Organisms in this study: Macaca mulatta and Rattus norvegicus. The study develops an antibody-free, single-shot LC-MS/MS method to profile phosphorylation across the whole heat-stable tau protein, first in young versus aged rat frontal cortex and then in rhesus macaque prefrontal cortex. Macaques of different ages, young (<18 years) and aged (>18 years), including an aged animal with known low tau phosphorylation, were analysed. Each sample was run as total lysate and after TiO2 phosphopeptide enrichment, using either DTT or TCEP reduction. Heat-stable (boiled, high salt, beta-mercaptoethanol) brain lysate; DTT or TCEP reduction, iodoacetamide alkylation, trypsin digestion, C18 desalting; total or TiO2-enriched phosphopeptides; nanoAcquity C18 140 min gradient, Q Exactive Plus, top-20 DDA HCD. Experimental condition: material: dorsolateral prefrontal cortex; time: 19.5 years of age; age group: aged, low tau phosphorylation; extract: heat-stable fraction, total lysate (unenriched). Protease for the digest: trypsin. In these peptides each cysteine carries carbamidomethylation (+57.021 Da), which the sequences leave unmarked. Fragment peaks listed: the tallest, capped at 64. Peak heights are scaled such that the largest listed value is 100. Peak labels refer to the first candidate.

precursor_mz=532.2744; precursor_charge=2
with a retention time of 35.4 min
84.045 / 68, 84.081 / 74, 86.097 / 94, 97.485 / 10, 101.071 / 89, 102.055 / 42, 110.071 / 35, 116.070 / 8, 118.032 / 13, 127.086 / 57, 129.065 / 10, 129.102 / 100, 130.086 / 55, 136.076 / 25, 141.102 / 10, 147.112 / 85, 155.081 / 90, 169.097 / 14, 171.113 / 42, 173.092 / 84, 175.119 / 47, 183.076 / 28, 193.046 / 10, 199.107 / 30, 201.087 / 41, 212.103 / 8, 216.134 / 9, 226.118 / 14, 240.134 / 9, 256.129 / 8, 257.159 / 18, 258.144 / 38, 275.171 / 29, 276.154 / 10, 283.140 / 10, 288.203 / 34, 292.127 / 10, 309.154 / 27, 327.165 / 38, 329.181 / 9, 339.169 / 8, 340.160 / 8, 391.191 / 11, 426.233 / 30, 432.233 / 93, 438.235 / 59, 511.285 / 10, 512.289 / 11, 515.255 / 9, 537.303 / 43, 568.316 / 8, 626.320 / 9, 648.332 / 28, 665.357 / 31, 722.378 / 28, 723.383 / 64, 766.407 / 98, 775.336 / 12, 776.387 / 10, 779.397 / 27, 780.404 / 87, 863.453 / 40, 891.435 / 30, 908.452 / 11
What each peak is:
y1: 147.112
y2: 275.171
y3: 438.235
y4: 537.303
y5: 665.357
y6: 766.407
y7: 863.453
y7++: 432.233
b2: 201.087
b6: 626.320
y1-H2O: 129.102
y1-NH3: 130.086
y2-H2O: 257.159
y2-NH3: 258.144
y5-NH3: 648.332
b2-H2O: 183.076
a1: 102.055
a2: 173.092
internal-PTQ-H2O: 309.154
internal-PTQ: 327.165
internal-TQV: 329.181
internal-PTQV: 426.233
imm(E-H2O): 84.045
imm(K-NH3): 84.081
imm(Q): 101.071
imm(Y): 136.076
Putative peptide: EAPTQVYQK
Conf.: firm
Elemental formula: C47H74N12O16 | Precursor mass error: -0.3 ppm | Intensity explained: 58% | Cleavages seen: 7 of 8 | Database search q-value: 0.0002 | From protein: Centrosomal protein of 170 kDa (CEP170, H9G2K0) | Residues: 681-689 | Species: Macaca mulatta | Residues whose order the peaks leave open: E1-A2